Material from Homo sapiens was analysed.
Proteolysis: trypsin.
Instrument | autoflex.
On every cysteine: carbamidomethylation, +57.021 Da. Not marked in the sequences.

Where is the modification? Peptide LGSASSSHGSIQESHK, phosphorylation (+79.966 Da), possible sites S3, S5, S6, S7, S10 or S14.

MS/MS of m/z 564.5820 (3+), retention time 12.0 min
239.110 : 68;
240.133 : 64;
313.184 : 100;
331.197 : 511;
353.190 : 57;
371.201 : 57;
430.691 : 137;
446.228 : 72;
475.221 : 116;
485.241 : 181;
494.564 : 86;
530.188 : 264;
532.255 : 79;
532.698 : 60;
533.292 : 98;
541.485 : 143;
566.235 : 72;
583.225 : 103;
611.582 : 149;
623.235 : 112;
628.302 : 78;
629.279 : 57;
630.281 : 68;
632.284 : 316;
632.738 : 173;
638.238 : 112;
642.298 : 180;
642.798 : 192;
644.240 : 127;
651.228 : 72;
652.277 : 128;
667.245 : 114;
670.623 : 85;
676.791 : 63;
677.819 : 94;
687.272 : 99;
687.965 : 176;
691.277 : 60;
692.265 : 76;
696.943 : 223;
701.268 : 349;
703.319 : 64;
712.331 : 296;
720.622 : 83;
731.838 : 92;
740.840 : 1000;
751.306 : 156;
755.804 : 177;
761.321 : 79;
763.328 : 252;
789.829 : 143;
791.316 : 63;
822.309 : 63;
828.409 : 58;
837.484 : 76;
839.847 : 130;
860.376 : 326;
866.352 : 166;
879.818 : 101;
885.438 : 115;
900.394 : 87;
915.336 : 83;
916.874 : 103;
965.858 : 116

Ion(s) y12 2+ at 642.298 and y13 2+ at 677.819: match for S3, no match for S5. y12 2+ at 642.298 and y13 2+ at 677.819 will fit S3 but will not fit S6. Fits S3, not S7: y12 2+ at 642.298 and y13 2+ at 677.819. Result: site S3, LGS(ph)ASSSHGSIQESHK.

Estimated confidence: 0.90
Explained peaks: 371.201 y3 | 628.302 y5 | 828.409 y7 | 885.438 y8 | 642.298 y12 2+ | 677.819 y13 2+ | 761.321 y14 2+ | 789.829 y15 2+ | 353.190 y3-H2O | 712.331 y14-H3PO4 2+ | 740.840 y15-H3PO4 2+ | 240.133 b3-H3PO4 | 642.798 y12 2+ isotope